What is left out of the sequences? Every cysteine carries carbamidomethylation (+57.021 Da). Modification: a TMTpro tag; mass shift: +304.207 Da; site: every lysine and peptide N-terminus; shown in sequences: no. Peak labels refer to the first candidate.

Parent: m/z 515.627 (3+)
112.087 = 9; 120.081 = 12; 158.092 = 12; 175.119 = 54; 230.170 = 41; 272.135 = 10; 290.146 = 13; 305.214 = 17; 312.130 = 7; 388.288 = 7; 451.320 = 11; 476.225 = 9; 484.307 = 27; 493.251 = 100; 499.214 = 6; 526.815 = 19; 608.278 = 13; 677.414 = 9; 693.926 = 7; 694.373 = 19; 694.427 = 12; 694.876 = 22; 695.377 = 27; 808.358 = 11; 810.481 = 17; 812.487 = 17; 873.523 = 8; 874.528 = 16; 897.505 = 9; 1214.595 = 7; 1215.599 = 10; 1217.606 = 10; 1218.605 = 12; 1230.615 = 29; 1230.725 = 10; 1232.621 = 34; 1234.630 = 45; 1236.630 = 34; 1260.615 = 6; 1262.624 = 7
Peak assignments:
y1	175.119
y4	493.251
y5	608.278
y7	808.358
b4++	526.815
y1-NH3	158.092
y2-NH3	272.135
y4-NH3	476.225
R-NH3 immonium	112.087
F immonium	120.081
intact tag	305.214
Ranking:
- KAEDFGNR (very strong)
Modified residues: only the fixed ones
Calculated mass: 1543.8604 Da
Matched intensity: 36%
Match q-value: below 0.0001
Protein match: Endoplasmic reticulum mannosyl-oligosaccharide 1,2-alpha-mannosidase (MAN1B1, Q9UKM7)
Protein's organism: Homo sapiens
Precursor neutral mass: 1543.859 Da
Order not shown by the fragments: A2-E3, F5-N7

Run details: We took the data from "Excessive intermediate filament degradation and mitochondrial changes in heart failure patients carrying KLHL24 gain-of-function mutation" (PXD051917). Sampled organism(s): Homo sapiens. The peptides come from proteins digested with trypsin. The instrument was Orbitrap Exploris 480, and the fragmentation method was HCD.